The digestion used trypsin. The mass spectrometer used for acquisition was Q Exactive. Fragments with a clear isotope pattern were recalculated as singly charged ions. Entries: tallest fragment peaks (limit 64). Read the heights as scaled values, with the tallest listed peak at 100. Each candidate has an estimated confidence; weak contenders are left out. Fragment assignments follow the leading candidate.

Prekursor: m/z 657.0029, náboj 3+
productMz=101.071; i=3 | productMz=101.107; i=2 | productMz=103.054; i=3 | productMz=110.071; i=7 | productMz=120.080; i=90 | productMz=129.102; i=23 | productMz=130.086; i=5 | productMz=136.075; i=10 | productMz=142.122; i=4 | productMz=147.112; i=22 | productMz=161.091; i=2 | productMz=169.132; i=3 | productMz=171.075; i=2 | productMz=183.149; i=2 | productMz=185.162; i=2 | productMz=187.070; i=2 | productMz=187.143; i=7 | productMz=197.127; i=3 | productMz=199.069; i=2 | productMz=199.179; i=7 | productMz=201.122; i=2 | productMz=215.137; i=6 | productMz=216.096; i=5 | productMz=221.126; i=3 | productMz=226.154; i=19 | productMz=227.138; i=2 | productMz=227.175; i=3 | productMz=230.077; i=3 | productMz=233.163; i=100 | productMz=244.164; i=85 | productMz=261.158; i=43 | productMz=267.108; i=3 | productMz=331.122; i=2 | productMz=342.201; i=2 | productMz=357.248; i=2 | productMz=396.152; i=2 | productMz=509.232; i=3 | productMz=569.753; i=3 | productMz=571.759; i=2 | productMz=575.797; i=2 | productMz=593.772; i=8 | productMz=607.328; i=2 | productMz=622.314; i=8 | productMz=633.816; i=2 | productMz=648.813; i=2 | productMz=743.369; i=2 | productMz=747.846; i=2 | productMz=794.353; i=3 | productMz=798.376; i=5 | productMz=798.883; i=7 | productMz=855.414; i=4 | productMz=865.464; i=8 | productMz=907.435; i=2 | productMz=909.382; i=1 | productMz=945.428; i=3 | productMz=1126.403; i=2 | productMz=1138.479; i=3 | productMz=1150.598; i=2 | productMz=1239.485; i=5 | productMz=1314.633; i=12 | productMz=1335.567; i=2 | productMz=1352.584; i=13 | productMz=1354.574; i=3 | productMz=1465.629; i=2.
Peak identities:
101.11 K immonium
110.07 H immonium
120.08 F immonium
129.10 y1-H2O
130.09 y1-NH3
147.11 y1
187.07 int(GE)
187.14 int(IT-CO)
197.13 int(IT-H2O)
199.18 int(II-CO)
215.14 int(IT)
216.10 int(TN)
226.15 y2-H2O
227.14 y2-NH3
227.18 int(II)
230.08 int(ND)
233.16 a2
244.16 y2
261.16 b2
267.11 int(HE)
331.12 int(TND)
357.25 y3
509.23 int(HEEL)
747.85 y13++
798.38 y14++
798.88 y14++ isotope
865.46 y7
1150.60 y10
Peptide: FIITNDDGEVHEELIPK [99%]
PTMs: none; Chemical formula: C88H137N21O30; Theoretical neutral mass: 1967.9840 Da; Precursor error: +1.4 ppm; Matched intensity: 79%; Bonds covered: 8 of 16; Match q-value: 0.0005; Precursor neutral mass: 1967.987 Da